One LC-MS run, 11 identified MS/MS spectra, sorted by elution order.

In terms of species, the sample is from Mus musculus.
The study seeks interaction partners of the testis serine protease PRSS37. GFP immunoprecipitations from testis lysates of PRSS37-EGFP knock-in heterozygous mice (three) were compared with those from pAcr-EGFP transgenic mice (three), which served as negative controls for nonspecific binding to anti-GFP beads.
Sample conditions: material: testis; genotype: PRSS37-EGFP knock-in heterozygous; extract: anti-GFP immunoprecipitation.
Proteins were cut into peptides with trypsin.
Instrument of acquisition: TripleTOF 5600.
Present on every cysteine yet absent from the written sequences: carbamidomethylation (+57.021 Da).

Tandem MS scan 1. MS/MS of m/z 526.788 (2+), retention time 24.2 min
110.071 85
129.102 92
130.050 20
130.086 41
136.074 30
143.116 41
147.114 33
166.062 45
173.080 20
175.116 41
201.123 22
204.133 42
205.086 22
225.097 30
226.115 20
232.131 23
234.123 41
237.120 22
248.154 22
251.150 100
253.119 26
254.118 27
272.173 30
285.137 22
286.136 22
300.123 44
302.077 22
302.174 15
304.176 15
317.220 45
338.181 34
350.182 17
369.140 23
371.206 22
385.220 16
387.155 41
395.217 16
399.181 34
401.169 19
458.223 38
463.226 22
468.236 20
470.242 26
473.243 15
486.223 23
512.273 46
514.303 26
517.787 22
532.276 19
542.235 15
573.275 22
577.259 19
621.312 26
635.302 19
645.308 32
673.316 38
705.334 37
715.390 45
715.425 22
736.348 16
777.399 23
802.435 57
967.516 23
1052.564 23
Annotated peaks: 147.114 y1+ | 204.133 y2+ | 317.220 y3+ | 715.390 y7+ | 802.435 y8+ | 470.242 y9++ | 251.150 b2+ | 338.181 b3+ | 736.348 b7+ | 129.102 y1-H2O+ | 130.086 y1-NH3+ | 517.787 p-H2O++ | 1052.564 p+ | 512.273 int PSDVL | 110.071 Imm-H
Rank 1: IHSPSDVLGK
Probability correct: 0.99
Modified residues: none
Bond coverage: 6 of 9
Protein match: Centriolin (Cntrl, A2AL36)
Position in protein: 830-839
Species: Mus musculus

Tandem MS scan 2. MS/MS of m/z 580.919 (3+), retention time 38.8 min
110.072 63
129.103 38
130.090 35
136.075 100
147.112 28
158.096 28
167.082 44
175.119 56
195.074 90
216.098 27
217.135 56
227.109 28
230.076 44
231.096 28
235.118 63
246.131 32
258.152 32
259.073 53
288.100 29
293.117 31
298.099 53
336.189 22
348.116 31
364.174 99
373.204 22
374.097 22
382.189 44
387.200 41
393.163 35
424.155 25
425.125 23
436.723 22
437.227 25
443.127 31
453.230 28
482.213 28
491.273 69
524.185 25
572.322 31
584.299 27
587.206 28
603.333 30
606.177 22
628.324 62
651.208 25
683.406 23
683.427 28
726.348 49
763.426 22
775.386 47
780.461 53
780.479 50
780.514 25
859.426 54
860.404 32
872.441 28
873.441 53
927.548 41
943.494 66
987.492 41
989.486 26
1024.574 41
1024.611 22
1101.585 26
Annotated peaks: 147.112 y1+ | 491.273 y4+ | 246.131 y4++ | 628.324 y5+ | 775.386 y6+ | 872.441 y7+ | 436.723 y7++ | 943.494 y8+ | 129.103 y1-H2O+ | 259.073 b2-H2O+ | 374.097 b3-H2O+ | 651.208 b5-H2O+ | 482.213 int HCLA | 110.072 Imm-H | 136.075 Imm-Y
Rank 1: EM[Oxidation]DNYEAPFHCLAK
Probability correct: 0.90
Modified residues: oxidation on M2
Bond coverage: 6 of 13
Protein match: Intraflagellar transport protein 27 homolog (Ift27, Q9D0P8)
Position in protein: 156-169
Species: Mus musculus

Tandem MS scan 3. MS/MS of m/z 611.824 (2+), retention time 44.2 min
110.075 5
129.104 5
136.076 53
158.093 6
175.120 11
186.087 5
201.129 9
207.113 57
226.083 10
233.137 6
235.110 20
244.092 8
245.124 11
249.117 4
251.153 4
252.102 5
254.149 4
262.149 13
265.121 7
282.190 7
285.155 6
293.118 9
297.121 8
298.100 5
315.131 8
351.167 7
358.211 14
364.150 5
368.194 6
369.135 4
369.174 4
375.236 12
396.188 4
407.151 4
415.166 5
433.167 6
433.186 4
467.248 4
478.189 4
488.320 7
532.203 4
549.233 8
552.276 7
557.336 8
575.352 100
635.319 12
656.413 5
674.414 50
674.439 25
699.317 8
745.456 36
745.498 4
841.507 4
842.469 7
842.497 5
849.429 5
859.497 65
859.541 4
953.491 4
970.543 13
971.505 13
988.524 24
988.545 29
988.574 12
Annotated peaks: 175.120 y1+ | 262.149 y2+ | 375.236 y3+ | 488.320 y4+ | 575.352 y5+ | 674.414 y6+ | 745.456 y7+ | 859.497 y8+ | 988.545 y9+ | 235.110 b2+ | 364.150 b3+ | 478.189 b4+ | 549.233 b5+ | 158.093 y1-NH3+ | 245.124 y2-NH3+ | 358.211 y3-NH3+ | 557.336 y5-H2O+ | 656.413 y6-H2O+ | 842.469 y8-NH3+ | 970.543 y9-H2O+ | 971.505 y9-NH3+ | 532.203 b5-NH3+ | 207.113 a2+ | 186.087 int NA | 226.083 int EN-H2O | 244.092 int EN | 285.155 int NAV | 297.121 int ENA-H2O | 315.131 int ENA | 136.076 Imm-Y
Rank 1: AYENAVSILSR
Probability correct: 0.99
Modified residues: none
Bond coverage: 9 of 10
Protein match: Golgin subfamily A member 3 (Golga3, P55937)
Position in protein: 994-1004
Species: Mus musculus

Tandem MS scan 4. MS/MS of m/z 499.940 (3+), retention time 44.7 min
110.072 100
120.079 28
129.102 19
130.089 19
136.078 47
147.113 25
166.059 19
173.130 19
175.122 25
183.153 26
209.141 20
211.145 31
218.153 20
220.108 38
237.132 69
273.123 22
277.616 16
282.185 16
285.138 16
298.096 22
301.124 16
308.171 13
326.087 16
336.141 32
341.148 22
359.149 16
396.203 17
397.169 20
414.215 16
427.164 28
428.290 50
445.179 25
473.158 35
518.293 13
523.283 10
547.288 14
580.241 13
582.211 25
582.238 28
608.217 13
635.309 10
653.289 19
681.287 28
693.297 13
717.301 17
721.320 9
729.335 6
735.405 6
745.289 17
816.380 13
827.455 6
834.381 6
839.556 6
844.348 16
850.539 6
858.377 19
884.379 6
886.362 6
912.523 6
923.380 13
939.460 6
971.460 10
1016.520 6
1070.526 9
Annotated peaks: 147.113 y1+ | 218.153 y2+ | 428.290 y4+ | 237.132 b2+ | 397.169 b3+ | 681.287 b5+ | 341.148 b5++ | 844.348 b6+ | 1070.526 b8+ | 129.102 y1-H2O+ | 209.141 a2+ | 414.215 int HYL | 110.072 Imm-H | 120.079 Imm-F | 136.078 Imm-Y
Rank 1: VHCFHYLIPLAK
Probability correct: 0.99
Modified residues: only the fixed ones
Bond coverage: 7 of 11
Protein match: Exocyst complex component 4 (Exoc4, O35382)
Position in protein: 785-796
Species: Mus musculus

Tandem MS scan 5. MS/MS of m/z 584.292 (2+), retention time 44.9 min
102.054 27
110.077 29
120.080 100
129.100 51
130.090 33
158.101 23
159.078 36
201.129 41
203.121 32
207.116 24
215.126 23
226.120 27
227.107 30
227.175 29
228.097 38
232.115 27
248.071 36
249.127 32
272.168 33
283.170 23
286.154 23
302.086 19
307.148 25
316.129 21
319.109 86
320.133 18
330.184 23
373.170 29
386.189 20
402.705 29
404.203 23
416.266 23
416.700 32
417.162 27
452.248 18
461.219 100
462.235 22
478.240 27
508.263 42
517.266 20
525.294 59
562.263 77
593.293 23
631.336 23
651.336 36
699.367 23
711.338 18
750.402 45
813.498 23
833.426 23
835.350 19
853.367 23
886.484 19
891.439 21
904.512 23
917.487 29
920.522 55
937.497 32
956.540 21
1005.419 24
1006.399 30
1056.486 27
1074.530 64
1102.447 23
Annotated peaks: 651.336 y5+ | 750.402 y6+ | 920.522 y8+ | 248.071 b2+ | 319.109 b3+ | 452.248 y8-NH3++ | 120.080 Imm-F
Rank 1: SCAVVTFIDR
Probability correct: 0.90
Modified residues: only the fixed ones
Bond coverage: 4 of 9
Protein match: Disintegrin and metalloproteinase domain-containing protein 29 (Adam29, Q811Q4)
Position in protein: 318-327
Species: Mus musculus

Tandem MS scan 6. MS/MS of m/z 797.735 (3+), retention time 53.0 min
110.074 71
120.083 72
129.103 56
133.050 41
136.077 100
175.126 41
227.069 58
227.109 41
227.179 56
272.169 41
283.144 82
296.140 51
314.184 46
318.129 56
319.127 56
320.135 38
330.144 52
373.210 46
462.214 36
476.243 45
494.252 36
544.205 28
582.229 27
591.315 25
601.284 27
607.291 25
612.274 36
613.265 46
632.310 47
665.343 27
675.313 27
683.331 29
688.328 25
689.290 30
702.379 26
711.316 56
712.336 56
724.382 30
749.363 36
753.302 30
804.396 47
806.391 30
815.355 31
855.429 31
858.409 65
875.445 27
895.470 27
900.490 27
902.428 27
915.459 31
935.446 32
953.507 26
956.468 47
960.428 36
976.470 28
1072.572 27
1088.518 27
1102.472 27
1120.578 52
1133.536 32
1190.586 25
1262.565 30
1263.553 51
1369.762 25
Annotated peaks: 804.396 y6+ | 875.445 y7+ | 1133.536 y9+ | 1262.565 y10+ | 227.179 b2+ | 900.490 b8+ | 314.184 y5-NH3++ | 858.409 y7-NH3+ | 935.446 y16-H2O++ | 136.077 Imm-Y
Rank 1: ILYNGPEITKEEEACQDLLR
Probability correct: 0.90
Modified residues: only the fixed ones
Bond coverage: 6 of 19
Protein match: HECT domain E3 ubiquitin protein ligase 4 (Hectd4, E9Q2E4)
Position in protein: 1215-1234
Species: Mus musculus

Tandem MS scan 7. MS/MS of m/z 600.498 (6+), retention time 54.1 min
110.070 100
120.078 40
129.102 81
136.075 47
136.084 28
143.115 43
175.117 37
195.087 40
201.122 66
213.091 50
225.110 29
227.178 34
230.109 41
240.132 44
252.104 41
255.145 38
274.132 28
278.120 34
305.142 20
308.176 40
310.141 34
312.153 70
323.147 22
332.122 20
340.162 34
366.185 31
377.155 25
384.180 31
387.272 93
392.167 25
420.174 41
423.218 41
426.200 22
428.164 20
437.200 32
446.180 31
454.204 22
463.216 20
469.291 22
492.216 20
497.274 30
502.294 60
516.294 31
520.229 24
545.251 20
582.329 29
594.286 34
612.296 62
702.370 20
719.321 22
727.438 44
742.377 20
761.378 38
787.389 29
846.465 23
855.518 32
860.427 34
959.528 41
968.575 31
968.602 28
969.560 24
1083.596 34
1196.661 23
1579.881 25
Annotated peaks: 175.117 y1+ | 387.272 y3+ | 502.294 y4+ | 727.438 y6+ | 855.518 y7+ | 968.602 y8+ | 1083.596 y9+ | 1579.881 y14+ | 719.321 b7+ | 582.329 y5-NH3+ | 377.155 b4-NH3+ | 312.153 int PDV | 323.147 int QGH | 454.204 int HSTQ | 497.274 int PGTQL | 612.296 int PGTQLD | 110.070 Imm-H
Rank 1: AQGHNPNLSLLLGIHSTQHPGTQLDLQKPDVIR
Probability correct: 0.90
Modified residues: none
Bond coverage: 9 of 32
Protein match: Centrosomal protein of 85 kDa (Cep85, Q8BMK0)
Position in protein: 694-726
Species: Mus musculus

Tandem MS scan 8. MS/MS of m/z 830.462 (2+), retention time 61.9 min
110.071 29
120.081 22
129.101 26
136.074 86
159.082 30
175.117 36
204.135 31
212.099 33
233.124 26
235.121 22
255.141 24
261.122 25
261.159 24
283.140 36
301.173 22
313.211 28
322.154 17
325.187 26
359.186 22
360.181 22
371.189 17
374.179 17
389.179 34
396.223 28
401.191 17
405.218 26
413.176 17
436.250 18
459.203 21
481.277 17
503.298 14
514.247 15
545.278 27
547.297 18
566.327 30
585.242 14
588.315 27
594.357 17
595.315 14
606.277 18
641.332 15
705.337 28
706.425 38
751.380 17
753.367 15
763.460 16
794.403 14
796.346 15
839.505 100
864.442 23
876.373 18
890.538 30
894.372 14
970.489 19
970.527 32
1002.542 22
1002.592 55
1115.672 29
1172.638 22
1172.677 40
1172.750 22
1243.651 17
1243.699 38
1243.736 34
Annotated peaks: 175.117 y1+ | 839.505 y7+ | 1002.592 y8+ | 1115.672 y9+ | 1172.677 y10+ | 1243.699 y11+ | 545.278 b6+ | 481.277 b6-CH4SO+ | 594.357 b7-CH4SO+ | 129.101 a2+ | 325.187 int PNL | 566.327 int PNLIQ | 136.074 Imm-Y
Rank 1: GVLM[Oxidation]AGLYPNLIQVR
Probability correct: 0.90
Modified residues: oxidation on M4
Bond coverage: 6 of 14

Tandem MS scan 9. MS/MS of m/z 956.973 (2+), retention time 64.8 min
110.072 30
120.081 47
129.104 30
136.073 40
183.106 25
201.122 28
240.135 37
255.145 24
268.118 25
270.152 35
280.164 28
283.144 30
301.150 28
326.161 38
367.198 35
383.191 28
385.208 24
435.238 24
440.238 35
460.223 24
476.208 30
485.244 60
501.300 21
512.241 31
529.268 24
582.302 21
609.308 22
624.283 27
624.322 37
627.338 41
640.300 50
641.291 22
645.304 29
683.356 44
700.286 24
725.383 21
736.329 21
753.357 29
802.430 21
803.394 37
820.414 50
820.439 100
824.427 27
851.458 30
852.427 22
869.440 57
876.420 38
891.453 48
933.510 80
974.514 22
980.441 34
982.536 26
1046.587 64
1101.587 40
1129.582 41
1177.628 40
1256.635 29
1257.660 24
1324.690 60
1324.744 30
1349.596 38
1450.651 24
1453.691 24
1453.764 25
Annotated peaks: 624.322 y6+ | 820.439 y8+ | 933.510 y9+ | 1046.587 y10+ | 1177.628 y11+ | 1324.690 y12+ | 1453.764 y13+ | 460.223 b4+ | 736.329 b6+ | 980.441 b8+ | 802.430 y8-H2O+ | 803.394 y8-NH3+ | 891.453 y16-H2O++ | 120.081 Imm-F
Rank 1: LAM[Oxidation]QEFMILPVGASSFR
Probability correct: 0.90
Modified residues: oxidation on M3
Bond coverage: 7 of 16

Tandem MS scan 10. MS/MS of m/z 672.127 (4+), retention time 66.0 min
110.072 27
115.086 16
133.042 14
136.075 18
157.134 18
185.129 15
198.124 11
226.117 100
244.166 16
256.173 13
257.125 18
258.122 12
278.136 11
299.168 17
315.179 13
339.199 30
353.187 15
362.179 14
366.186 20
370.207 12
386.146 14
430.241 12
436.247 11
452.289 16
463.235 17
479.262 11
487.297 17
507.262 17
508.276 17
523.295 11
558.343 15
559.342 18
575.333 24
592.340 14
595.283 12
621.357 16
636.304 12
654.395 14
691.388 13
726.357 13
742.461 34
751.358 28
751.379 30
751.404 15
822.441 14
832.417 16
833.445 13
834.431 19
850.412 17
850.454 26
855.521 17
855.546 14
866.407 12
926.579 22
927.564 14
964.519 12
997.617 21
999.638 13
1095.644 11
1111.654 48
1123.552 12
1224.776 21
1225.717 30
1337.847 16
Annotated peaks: 244.166 y2+ | 487.297 y4+ | 558.343 y5+ | 742.461 y7+ | 855.546 y8+ | 926.579 y9+ | 997.617 y10+ | 1111.654 y11+ | 1337.847 y13+ | 185.129 b2+ | 370.207 b4+ | 507.262 b5+ | 850.454 b8+ | 1123.552 b10+ | 654.395 y6-NH3+ | 353.187 b4-NH3+ | 832.417 b8-H2O+ | 157.134 a2+ | 257.125 int AAN | 315.179 int ASR | 452.289 int PQII | 110.072 Imm-H | 133.042 Imm-C(cam)
Rank 1: IAANHLETLCPQIINAALALASRPK
Probability correct: 0.99
Modified residues: only the fixed ones
Bond coverage: 14 of 24
Protein match: Catenin alpha-3 (Ctnna3, Q65CL1)
Position in protein: 447-471
Species: Mus musculus

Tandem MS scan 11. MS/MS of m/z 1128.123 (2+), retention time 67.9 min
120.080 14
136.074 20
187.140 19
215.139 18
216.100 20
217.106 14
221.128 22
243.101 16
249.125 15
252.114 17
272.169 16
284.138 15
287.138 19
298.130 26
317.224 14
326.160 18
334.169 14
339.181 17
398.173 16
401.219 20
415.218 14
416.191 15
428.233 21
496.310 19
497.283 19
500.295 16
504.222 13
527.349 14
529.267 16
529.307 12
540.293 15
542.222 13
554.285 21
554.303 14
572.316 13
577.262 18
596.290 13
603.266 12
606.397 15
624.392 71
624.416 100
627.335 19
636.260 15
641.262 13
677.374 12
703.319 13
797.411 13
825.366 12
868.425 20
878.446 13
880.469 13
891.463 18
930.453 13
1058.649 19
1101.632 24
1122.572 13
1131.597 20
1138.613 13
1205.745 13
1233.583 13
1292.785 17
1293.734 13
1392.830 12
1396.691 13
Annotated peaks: 317.224 y3+ | 527.349 y5+ | 624.416 y6+ | 1205.745 y11+ | 1292.785 y12+ | 215.139 b2+ | 572.316 b6+ | 554.285 b6-H2O+ | 120.080 Imm-F | 136.074 Imm-Y
Rank 1: TISQAAYEVSFLAHIPPLGLK
Probability correct: 0.90
Modified residues: none
Bond coverage: 7 of 20
Protein match: Alpha-mannosidase 2 (Man2a1, P27046)
Position in protein: 696-716
Species: Mus musculus